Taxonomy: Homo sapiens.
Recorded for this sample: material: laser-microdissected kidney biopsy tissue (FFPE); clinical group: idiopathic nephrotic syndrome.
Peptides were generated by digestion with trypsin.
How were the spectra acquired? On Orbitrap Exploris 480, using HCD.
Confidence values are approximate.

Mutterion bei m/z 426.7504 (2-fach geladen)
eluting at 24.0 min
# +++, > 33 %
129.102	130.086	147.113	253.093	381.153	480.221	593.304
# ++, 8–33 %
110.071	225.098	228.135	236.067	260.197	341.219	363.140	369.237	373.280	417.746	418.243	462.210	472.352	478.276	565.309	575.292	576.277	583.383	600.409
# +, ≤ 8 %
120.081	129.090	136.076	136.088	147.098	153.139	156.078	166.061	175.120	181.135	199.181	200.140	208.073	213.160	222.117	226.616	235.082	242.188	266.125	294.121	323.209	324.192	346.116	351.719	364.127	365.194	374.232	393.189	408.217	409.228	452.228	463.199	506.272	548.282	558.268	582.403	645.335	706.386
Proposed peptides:
1. DHQVLIK 99%
Mods: none | Formula: C38H65N11O11 | Calculated monoisotopic mass: 851.4865 Da | Bond coverage: 6 of 6 | Measured neutral mass: 851.486 Da | Residues whose order the peaks leave open: none
What each peak is:
- 480.221: b4
- 147.113: y1
- 253.093: b2
- 130.086: y1-NH3
- 129.102: y1-H2O
- 381.153: b3
- 593.304: b5
- 369.237: y6^2
- 260.197: y2
- 110.071: immonium H
- 225.098: a2
- 600.409: y5
- 341.219: int(QVL)
- 462.210: b4-H2O
- 228.135: int(QV)
- 583.383: y5-NH3
- 363.140: b3-H2O
- 417.746: prec-H2O^2
- 373.280: y3
- 472.352: y4
- 478.276: int(HQVL)
- 576.277: b5-NH3
- 565.309: a5
- 575.292: b5-H2O
- 452.228: a4
- 235.082: b2-H2O
- 200.140: int(QV-CO)
- 266.125: int(HQ)
- 365.194: int(HQV)
- 213.160: int(VL)
- 706.386: b6
- 364.127: b3-NH3
- 242.188: y2-H2O